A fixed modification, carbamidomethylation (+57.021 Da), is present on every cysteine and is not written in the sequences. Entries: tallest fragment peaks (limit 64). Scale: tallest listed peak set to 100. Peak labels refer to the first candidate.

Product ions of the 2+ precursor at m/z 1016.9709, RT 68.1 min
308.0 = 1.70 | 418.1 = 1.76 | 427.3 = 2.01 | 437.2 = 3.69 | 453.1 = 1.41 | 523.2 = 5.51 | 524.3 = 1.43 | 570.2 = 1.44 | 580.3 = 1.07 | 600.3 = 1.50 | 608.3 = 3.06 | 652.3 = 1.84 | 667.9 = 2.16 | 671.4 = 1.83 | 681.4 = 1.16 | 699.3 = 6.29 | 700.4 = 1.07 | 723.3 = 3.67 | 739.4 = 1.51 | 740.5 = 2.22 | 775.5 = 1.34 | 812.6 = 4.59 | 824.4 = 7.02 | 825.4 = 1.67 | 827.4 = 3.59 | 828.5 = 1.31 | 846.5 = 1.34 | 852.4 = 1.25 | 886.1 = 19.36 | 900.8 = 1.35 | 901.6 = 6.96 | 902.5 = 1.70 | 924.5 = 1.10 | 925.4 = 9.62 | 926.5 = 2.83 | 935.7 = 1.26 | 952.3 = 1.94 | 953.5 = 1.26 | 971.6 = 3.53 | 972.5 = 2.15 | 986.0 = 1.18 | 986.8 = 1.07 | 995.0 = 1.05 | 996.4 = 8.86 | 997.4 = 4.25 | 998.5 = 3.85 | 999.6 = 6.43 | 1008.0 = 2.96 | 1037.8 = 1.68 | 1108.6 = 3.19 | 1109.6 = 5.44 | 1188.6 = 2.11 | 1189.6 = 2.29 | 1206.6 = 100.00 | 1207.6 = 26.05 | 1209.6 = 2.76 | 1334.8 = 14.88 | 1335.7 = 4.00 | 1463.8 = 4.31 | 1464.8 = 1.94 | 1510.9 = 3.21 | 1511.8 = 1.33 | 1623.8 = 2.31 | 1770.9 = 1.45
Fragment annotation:
523.2  y(4)
652.3  y(5)
723.3  y(6)
824.4  y(7)
925.4  y(8)
996.4  y(9)
1109.6  y(10)
1206.6  y(11)
1334.8  y(12)
667.9  y(12)^2
1463.8  y(13)
1623.8  y(14)
812.6  y(14)^2
886.1  y(15)^2
699.3  b(5)
827.4  b(6)
924.5  b(7)
1108.6  b(9)
1209.6  b(10)
1510.9  b(13)
1188.6  y(11)-H2O
1189.6  y(11)-NH3
1008.0  parent-H2O^2
524.3  y(4) iso1
700.4  b(5) iso1
825.4  y(7) iso1
828.5  b(6) iso1
926.5  y(8) iso1
997.4  y(9) iso1
1207.6  y(11) iso1
1335.7  y(12) iso1
1464.8  y(13) iso1
1511.8  b(13) iso1
Peptide matches: {"YVFCEKPLATTAEGCMR": "99%"}
Modified residues: only the fixed ones
Calculated monoisotopic mass: 2031.9216 Da
Mass error: +2.8 ppm
Bond coverage: 12 of 16
From protein: Inositol 2-dehydrogenase/D-chiro-inositol 3-dehydrogenase (iolG, P26935)
Residues: 92-108
Species: Bacillus subtilis
Precursor neutral mass: 2031.927 Da
Order not fixed by the main ion series: Y1-V2, G14-R17

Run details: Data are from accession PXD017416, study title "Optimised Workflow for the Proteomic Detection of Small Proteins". The material is from Bacillus subtilis subsp. subtilis str. 168. Sample details: strain: 168 trp+; material: cells; extract: trypsin digest; method: LTQ Orbitrap Elite, CID. Peptides were produced with trypsin as the protease. For these spectra the fragmentation method was CID. The fragment scans are low resolution (about ±0.5 m/z).